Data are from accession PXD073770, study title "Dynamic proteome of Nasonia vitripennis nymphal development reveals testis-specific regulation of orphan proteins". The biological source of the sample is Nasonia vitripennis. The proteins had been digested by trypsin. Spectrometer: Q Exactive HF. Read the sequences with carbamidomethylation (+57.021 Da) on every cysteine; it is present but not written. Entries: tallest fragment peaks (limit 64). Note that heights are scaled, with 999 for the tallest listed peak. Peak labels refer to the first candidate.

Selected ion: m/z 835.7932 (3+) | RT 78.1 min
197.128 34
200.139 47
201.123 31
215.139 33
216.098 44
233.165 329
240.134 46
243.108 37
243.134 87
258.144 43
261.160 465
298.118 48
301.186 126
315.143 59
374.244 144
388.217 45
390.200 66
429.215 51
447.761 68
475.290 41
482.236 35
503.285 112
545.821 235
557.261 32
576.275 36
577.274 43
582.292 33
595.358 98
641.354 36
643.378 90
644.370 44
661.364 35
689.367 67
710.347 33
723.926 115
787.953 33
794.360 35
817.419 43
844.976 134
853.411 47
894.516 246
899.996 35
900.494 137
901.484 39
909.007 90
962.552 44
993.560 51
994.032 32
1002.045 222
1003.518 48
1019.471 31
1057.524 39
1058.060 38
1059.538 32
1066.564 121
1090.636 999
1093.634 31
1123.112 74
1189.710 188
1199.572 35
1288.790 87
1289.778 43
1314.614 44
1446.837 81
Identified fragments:
- y11+, 1090.636
- b2+, 261.160
- a2+, 233.165
- y9+, 894.516
- y11++, 545.821
- y19++, 1002.045
- y12+, 1189.710
- b3+, 374.244
- y18-NH3++, 900.494
- y17++, 844.976
- y3+, 301.186
- y20++, 1066.564
- y15++, 723.926
- b4+, 503.285
- y12++, 595.358
- y18++, 909.007
- y13+, 1288.790
- LE internal, 243.134
- y15+, 1446.837
- y21++, 1123.112
- y9++, 447.761
- b5+, 689.367
- FLE internal, 390.200
- WQ internal, 315.143
- LEW internal, 429.215
- GTV-H2O internal, 240.134
- y4+, 388.217
- b6+, 817.419
- GTV internal, 258.144
- a4+, 475.290
- y20-NH3++, 1058.060
- QN internal, 243.108
- y7+, 641.354
- y18-H2O++, 899.996
- b10-H2O+, 1199.572
- VP internal, 197.128
- LE-CO internal, 215.139
- y16++, 787.953
- b8+, 1059.538
- TV internal, 201.123
Hits:
* LFLEWQNQGTVVPVPRPGVSPGK	near certain
Calculated mass: 2504.3540 Da
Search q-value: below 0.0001
Order not shown by the fragments: L1-F2, G9-T10, P13-V14, P15-R16, P17-V19, P21-K23